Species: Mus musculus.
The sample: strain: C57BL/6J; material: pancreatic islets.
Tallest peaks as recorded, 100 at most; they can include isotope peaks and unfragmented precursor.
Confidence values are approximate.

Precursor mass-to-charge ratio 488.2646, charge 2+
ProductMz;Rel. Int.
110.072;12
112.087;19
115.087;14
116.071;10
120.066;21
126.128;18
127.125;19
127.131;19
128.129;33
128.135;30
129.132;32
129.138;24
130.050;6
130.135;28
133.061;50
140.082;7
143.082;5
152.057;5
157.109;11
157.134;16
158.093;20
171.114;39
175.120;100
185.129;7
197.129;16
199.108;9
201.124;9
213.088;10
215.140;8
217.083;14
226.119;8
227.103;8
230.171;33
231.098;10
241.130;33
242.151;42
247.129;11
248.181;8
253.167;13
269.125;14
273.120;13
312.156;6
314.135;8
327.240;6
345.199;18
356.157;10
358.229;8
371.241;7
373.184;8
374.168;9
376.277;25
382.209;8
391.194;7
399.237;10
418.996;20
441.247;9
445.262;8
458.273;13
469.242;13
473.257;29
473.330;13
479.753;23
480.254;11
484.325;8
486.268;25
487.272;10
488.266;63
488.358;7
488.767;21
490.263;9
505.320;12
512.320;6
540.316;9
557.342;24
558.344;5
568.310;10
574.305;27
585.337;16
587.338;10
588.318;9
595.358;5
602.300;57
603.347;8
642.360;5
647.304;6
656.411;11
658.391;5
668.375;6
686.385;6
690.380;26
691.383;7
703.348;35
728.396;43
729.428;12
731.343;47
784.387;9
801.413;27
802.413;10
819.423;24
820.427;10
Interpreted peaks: 112.087 immonium R-NH3 | 157.109 y1-H2O | 158.093 y1-NH3 | 175.120 y1 | 269.125 b2-NH3 | 273.120 y2-NH3 | 356.157 b3-NH3 | 373.184 b3 | 374.168 y3-NH3 | 391.194 y3 | 458.273 a4 | 469.242 b4-NH3 | 479.753 precursor-NH3++ | 480.254 precursor-NH3++ isotope | 486.268 b4 | 487.272 b4 isotope | 488.266 precursor++ | 488.767 precursor++ isotope | 490.263 y4 | 557.342 a5 | 558.344 a5 isotope | 568.310 b5-NH3 | 585.337 b5 | 603.347 y5 | 658.391 a6 | 668.375 b6-H2O | 686.385 b6 | 690.380 y6 | 691.383 y6 isotope | 784.387 b7-NH3 | 801.413 b7 | 802.413 b7 isotope | 819.423 y7 | 820.427 y7 isotope
Rank 1: RESLVTN[Deamidated]R, secure, 99%
Modifications: deamidation on N7 | Formula: C39H70N14O15 | Error: +0.1 ppm | Matched intensity: 35% | Bonds covered: 7 of 7 | Taxon: Mus musculus | Neutral mass: 974.515 Da